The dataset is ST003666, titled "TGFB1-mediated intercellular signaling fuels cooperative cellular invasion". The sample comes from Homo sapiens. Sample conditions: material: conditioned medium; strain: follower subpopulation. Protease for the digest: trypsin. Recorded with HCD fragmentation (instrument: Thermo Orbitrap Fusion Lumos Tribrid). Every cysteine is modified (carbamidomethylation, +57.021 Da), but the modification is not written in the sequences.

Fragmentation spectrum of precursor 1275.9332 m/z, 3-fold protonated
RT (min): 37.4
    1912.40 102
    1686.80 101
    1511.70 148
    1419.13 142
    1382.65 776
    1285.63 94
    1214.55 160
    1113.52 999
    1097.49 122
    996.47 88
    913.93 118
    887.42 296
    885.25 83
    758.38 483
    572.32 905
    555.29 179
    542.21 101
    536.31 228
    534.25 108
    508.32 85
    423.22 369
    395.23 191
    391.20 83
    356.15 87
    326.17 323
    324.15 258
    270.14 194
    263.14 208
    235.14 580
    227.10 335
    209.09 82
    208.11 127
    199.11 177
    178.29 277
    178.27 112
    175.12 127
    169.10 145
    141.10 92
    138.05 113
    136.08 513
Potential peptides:
#1 YVQPPEVIGPM[Oxidation]RPEQFSDEVEPATPEEGEPATQR (90%)
Mods: oxidation on M11 | Bonds covered: 11 of 33 | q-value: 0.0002
Assigned peaks: 136.08 (immonium Y), 141.10 (PA-CO internal), 169.10 (PA internal), 175.12 (y1), 199.11 (TP internal), 209.09 (PE-H2O internal), 227.10 (PE internal), 235.14 (a2), 263.14 (b2), 270.14 (PAT internal), 324.15 (PPE internal), 326.17 (PEV internal), 391.20 (b3), 423.22 (PPEV internal), 536.31 (PPEVI internal), 542.21 (PEEGE internal), 555.29 (y5-NH3), 572.32 (y5), 758.38 (y7), 887.42 (y8), 1113.52 (y10), 1214.55 (y11), 1285.63 (y12), 1382.65 (y13), 1511.70 (y14)